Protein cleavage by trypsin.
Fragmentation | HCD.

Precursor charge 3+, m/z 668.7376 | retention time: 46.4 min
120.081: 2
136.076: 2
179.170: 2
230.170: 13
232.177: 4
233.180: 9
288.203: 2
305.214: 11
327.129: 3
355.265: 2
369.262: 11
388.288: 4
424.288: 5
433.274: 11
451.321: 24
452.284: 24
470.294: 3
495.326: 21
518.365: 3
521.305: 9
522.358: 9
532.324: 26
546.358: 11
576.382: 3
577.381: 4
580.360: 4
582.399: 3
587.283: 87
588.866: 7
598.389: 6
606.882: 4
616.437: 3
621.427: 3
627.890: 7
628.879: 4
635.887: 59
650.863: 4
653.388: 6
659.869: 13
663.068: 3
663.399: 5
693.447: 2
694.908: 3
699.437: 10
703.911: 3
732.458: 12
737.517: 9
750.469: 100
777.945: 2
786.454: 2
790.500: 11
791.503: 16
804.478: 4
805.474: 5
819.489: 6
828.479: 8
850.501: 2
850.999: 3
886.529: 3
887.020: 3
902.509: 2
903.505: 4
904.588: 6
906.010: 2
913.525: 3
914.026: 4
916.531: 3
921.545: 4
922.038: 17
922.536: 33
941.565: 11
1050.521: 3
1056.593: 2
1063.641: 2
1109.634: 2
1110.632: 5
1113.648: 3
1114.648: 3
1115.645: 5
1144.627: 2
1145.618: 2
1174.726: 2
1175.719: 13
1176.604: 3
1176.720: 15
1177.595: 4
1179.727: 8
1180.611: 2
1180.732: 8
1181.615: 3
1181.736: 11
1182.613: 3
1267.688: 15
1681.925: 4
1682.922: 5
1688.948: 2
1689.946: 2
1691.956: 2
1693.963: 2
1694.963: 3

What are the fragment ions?
- 120.081: imm. F
- 305.214: tag ion
- 369.262: b(1)²⁺
- 451.321: y(1)
- 532.324: b(4)²⁺
- 588.866: b(5)²⁺
- 598.389: y(2)
- 653.388: b(6)²⁺
- 663.068: precursor-NH3³⁺
- 663.399: precursor-NH3³⁺+i
- 694.908: b(7)-H2O²⁺
- 699.437: y(3)
- 703.911: b(7)²⁺
- 737.517: b(1)
- 828.479: y(4)
- 941.565: y(5)
- 1056.593: y(6)
- 1063.641: b(4)
- 1176.720: b(5)
- 1267.688: y(8)

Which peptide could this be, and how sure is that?
* (tmtpro)-K(tmtpro)PNDIETFK(tmtpro) [99%]

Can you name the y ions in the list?
y1, y2, y3, y4, y5, y6 and y8.

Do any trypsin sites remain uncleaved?
No missed cleavages.

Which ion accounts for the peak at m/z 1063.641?
m/z 1063.641 = b(4); the first 4 residues (KPND), charge 1+.